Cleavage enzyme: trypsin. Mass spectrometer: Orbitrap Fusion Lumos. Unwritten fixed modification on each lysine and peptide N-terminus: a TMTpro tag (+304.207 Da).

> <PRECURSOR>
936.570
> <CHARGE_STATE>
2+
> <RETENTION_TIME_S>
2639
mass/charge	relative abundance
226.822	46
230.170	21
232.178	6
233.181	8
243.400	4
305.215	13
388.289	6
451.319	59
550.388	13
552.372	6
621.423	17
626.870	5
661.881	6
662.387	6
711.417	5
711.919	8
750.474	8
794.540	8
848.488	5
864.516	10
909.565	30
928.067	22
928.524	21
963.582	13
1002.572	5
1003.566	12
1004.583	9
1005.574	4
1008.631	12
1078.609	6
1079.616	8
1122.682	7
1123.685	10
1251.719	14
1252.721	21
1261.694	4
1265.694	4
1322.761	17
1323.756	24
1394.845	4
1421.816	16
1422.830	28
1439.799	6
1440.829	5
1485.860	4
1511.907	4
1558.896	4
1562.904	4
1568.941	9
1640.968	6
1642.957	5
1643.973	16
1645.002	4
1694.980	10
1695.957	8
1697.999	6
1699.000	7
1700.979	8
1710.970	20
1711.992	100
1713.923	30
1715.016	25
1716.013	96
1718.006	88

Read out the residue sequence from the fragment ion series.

The 2+ precursor ion, m/z 936.570, has neutral mass 1871.125 Da.

Reading from the C-terminal end, the y series starts at water plus a proton (19.018):
y1 451.319: +432.301 = K(+304.21)
y2 550.388: +99.069 = V
y3 621.423: +71.035 = A
y4 750.474: +129.051 = E
y5 864.516: +114.042 = N
y6 963.582: +99.066 = V
y7 1078.609: +115.027 = D
Last y ion to whole peptide (MH+): 793.52 = tentatively G + K(+304.21), after taking off the terminal +304.21, order unknown

The b series is read from the N-terminus and starts from a proton (1.007):
b2 794.540: +793.533 = tentatively G + K(+304.21), after taking off the terminal +304.21, order unknown
b3 909.565: +115.025 = D
b4 1008.631: +99.066 = V
b5 1122.682: +114.051 = N
b6 1251.719: +129.037 = E
b7 1322.761: +71.042 = A
b8 1421.816: +99.055 = V
Step from the final b ion to the whole peptide (MH+ - H2O): 432.31 = K(+304.21)

Together the steps give (793.533 Da)DVNEAVK, with each open stretch written as its mass.

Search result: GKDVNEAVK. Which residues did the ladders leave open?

(tmtpro)-GK(tmtpro) weighs 793.531, for the gap of 793.533.
Peptide mass: 1871.130 Da (calculated).

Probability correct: 99%
Ion assignments: 305.215 -> tag ion, 451.319 -> y1+, 550.388 -> y2+, 621.423 -> y3+, 661.881 -> b7++, 662.387 -> b7++ M+1, 711.417 -> b8++, 711.919 -> b8++ M+1, 750.474 -> y4+, 794.540 -> b2+, 864.516 -> y5+, 909.565 -> b3+, 928.067 -> parent-NH3++, 963.582 -> y6+, 1008.631 -> b4+, 1078.609 -> y7+, 1122.682 -> b5+, 1251.719 -> b6+, 1322.761 -> b7+, 1323.756 -> b7+ M+1, 1421.816 -> b8+, 1422.830 -> b8+ M+1